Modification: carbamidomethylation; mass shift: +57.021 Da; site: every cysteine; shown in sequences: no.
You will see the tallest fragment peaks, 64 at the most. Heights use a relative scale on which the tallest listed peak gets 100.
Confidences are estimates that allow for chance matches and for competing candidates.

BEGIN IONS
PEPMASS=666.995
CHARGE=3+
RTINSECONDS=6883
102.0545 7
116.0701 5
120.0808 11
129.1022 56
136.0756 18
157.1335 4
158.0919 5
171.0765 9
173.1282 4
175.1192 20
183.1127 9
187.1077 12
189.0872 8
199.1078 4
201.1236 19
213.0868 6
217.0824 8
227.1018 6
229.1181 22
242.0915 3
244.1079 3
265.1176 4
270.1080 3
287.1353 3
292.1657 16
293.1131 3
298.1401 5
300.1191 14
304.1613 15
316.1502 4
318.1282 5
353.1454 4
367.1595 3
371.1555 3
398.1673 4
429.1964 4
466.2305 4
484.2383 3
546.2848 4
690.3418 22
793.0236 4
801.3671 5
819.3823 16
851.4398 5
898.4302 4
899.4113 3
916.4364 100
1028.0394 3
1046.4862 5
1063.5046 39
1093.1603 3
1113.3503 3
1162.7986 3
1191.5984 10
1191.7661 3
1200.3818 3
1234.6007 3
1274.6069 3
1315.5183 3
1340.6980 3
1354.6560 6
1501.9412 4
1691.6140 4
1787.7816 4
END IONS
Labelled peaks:
y1 +R: 175.1192
y2 +E: 304.1613
y4 +LE: 546.2848
y6 +GS: 690.3418
y7 +E: 819.3823
y8 +P: 916.4364
y9 +F: 1063.5046
y10 +K: 1191.5984
y11 +Y: 1354.6560
b2 +LD: 229.1181
y1-NH3: 158.0919
y2-NH3: 287.1353
y7-H2O: 801.3671
y8-H2O: 898.4302
y8-NH3: 899.4113
y9-NH3: 1046.4862
a2: 201.1236
internal TS-H2O: 171.0765
internal TS: 189.0872
internal PE-CO: 199.1078
internal SE: 217.0824
internal PE: 227.1018
internal EY-CO: 265.1176
internal YK: 292.1657
internal EY: 293.1131
internal DVT-H2O: 298.1401
internal TSE-H2O: 300.1191
internal DVT: 316.1502
internal TSE: 318.1282
internal PEGS: 371.1555
internal PEGSL: 484.2383
imm. E: 102.0545
imm. F: 120.0808
imm. Y: 136.0756
Proposed peptide: LDVTSEYKFPEGSLEER
Posterior probability: 0.99
Competing matches: nothing close
Elemental formula: C88H135N21O32; Monoisotopic mass: 1997.9582 Da; Explained intensity: 71%; Residues the ladder does not order: L1-D2, V3-E6, G12-S13, L14-E15

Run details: Organism: Mytilus galloprovincialis. Conditions of this sample: run type: fraction series; material: hemocytes; tmt mix: 5 control and 5 Vibrio splendidus infected pools; fraction: high pH fraction 1. Proteolysis was carried out with trypsin. The measurements were made on LTQ Orbitrap Elite.